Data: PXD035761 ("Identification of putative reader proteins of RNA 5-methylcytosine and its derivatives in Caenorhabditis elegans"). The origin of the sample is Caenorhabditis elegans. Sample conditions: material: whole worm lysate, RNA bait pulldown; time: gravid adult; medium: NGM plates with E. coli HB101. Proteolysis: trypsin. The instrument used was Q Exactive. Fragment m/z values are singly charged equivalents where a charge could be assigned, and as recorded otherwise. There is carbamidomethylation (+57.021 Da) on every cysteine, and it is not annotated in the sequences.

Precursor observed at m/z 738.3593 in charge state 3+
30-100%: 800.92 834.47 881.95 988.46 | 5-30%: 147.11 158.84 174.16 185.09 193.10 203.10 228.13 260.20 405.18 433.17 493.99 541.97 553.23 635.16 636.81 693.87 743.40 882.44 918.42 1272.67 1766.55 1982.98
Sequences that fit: {"ETGYYDVLGVKPDASDNELK": "90%"}
Mods: none
Monoisotopic mass: 2212.0536 Da
Precursor error: +1.1 ppm
Cleavages seen: 5 of 19
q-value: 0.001
Source protein: DNaJ domain (Prokaryotic heat shock protein) (dnj-12, O45502)
Residues: 4-23
Order not shown by the fragments: E1-T2, G3-Y4, Y5-K11, P12-E18
What each peak is:
y1+: 147.11
y2+: 260.20
y9+: 988.46
y16++: 881.95
y18+: 1982.98
b4-H2O+: 433.17
a2+: 203.10